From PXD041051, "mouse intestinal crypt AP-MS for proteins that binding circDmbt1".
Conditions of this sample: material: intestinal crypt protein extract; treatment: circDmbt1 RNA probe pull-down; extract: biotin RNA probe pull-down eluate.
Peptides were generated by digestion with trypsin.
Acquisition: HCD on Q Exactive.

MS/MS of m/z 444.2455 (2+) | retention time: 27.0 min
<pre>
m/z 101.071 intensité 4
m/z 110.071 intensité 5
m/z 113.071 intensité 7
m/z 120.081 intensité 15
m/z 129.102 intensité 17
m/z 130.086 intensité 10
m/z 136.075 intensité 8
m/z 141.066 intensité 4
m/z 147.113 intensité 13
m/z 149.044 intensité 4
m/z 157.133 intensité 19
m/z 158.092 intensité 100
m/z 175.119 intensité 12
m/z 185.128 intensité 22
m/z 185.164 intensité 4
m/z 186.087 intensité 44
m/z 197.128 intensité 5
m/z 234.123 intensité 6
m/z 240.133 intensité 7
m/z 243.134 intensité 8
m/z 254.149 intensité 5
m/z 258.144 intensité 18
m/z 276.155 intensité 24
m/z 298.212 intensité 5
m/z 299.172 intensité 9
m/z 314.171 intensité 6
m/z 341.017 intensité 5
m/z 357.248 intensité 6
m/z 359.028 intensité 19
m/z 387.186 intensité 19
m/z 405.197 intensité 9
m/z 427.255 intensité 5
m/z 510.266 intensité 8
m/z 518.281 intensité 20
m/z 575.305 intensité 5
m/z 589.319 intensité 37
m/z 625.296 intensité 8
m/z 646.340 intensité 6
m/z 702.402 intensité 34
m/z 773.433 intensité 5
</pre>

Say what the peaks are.
129.10,y1-H2O
130.09,y1-NH3
147.11,y1
157.13,internal-AL-CO
158.09,a2
185.13,internal-AL
186.09,b2
243.13,internal-LE
258.14,y2-H2O
276.16,y2
298.21,internal-LAL
299.17,b3
314.17,internal-ALE
387.19,y3-H2O
405.20,y3
427.26,internal-LALE
518.28,y4
589.32,y5
702.40,y6
773.43,y7

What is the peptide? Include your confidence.
(+57.02)-GALALEEK
Conf.: fairly high, 85%
Other possibilities: other, very low, 15%

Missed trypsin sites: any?
There are none.

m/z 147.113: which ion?
The peak at m/z 147.113 belongs to y1, i.e. the last residue (K), charge 1+.

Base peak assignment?
The identity of the m/z 158.092 peak is a2: the first 2 residues (GA), charge 1+, minus CO.

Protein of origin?
Myosin-9 (Myh9, Q8VDD5), residues 1717 to 1724.